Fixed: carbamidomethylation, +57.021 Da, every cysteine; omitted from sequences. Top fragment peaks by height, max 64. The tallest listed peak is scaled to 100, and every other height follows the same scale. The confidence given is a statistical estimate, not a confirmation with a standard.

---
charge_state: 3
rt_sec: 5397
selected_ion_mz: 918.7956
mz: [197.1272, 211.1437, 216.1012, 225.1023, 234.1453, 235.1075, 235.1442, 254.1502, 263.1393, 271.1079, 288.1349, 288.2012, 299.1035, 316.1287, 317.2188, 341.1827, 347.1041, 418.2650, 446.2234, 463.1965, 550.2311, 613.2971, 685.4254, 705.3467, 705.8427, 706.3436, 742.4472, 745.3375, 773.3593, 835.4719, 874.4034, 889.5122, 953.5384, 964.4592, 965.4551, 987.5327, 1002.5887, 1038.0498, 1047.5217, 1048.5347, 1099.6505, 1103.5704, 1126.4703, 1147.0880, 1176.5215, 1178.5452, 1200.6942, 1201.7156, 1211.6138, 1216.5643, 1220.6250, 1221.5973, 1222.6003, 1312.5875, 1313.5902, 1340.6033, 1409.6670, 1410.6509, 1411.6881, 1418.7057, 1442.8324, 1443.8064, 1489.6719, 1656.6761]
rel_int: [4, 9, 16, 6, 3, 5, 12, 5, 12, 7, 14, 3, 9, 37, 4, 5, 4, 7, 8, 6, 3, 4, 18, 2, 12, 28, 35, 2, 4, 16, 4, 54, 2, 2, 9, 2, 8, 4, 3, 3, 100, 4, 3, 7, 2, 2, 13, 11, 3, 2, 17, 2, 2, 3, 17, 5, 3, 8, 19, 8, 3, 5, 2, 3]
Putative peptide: WEFSMTTEDGKELTPIFGPGLTGLK
Probability: 0.99
Modifications: none
Calculated monoisotopic mass: 2753.3622 Da
Error: +1.0 ppm
Matched intensity: 50%
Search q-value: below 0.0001
From protein: Ubiquitin carboxyl-terminal hydrolase (SMACR_09023, A0A8S8ZXH7)
Neutral mass: 2753.365 Da
Ion assignments: 1099.6505 is y11, 889.5122 is y9, 316.1287 is b2, 742.4472 is y8, 685.4254 is y7, 288.1349 is a2, 1200.6942 is y12, 211.1437 is internal PI, 1002.5887 is y10, 418.2650 is y4, 463.1965 is b3, 235.1075 is internal FS, 317.2188 is y3, 550.2311 is b4, 1211.6138 is y23-NH3^2+, 1442.8324 is y14

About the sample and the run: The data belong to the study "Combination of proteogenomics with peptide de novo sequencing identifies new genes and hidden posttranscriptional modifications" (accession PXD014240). The sample derives from Sordaria macrospora. Conditions of this sample: strain: R19027 (wild type); genotype: wild type; genome: PRJNA391581; material: mycelium; time: 7 days; medium: BMM liquid medium; method: trypsin digestion, pH 8. Digestion: trypsin.